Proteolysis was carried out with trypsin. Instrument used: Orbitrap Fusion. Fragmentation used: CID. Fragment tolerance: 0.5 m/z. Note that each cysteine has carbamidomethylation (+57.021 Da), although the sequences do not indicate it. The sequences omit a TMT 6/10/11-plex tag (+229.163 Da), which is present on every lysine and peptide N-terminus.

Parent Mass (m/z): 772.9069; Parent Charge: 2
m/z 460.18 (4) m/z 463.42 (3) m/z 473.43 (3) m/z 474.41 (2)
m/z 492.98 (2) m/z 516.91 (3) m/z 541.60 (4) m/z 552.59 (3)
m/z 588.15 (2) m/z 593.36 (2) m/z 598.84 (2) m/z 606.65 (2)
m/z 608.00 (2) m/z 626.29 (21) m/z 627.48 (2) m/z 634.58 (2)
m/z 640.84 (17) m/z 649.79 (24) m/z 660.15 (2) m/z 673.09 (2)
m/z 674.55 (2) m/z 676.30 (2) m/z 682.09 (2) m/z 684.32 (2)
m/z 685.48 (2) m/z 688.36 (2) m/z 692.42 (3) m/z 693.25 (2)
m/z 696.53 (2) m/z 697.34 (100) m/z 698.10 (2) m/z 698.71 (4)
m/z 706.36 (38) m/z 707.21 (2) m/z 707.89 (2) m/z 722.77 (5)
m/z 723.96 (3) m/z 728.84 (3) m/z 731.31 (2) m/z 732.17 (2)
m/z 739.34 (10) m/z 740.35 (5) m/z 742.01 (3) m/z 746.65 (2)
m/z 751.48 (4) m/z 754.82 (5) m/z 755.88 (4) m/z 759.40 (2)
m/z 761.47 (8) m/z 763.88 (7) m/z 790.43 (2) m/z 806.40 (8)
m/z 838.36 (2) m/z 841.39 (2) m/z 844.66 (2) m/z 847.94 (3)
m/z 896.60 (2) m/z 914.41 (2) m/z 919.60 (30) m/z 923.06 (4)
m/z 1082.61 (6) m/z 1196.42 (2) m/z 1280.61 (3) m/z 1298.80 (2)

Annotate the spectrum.
626.29: y5+ | 739.34: y6+ +I | 806.40: b6+ | 919.60: b7+ +I | 1082.61: b8+ +Y | 1298.80: b10+ +DT | 1280.61: b10-H2O+ | 763.88: p-H2O++ | 627.48: y5+ iso1 | 740.35: y6+ iso1

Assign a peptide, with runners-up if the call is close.
STGFALIYDTLD - confident

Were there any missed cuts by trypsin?
No missed cleavages.

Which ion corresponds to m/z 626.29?
What appears at m/z 626.29 is y5+, namely the last 5 residues (YDTLD), charge 1+.